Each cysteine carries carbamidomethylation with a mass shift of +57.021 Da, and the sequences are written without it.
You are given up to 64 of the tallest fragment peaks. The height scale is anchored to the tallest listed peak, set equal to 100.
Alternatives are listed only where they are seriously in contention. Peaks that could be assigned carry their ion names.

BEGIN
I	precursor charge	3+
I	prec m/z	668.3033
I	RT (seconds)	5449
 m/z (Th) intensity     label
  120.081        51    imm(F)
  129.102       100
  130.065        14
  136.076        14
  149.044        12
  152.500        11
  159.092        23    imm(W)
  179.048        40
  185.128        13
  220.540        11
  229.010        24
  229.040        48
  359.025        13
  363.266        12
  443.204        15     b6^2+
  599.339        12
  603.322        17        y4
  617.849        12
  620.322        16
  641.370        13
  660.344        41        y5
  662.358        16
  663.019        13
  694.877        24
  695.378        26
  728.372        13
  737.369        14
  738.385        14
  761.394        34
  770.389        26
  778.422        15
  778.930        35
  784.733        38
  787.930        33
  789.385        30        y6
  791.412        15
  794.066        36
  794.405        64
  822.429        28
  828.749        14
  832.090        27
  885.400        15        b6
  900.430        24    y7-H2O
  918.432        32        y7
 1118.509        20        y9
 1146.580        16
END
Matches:
1. KFFWEM(+15.99)AEEEGWIRE	90%
PTMs: oxidation on M6 | Elemental formula: C93H127N21O27S | Precursor mass error: -2.5 ppm | Backbone bonds with an ion: 5 of 14 | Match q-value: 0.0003 | Protein: Spectrin beta chain, non-erythrocytic 1 (SPTBN1, Q01082)

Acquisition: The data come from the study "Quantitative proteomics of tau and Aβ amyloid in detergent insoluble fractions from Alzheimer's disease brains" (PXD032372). The sample was prepared from Homo sapiens. Conditions of this sample: material: frontal cortex; clinical group: Alzheimer's disease. Digestion of the proteins employed Lys-N. These are HCD spectra acquired on Orbitrap Eclipse.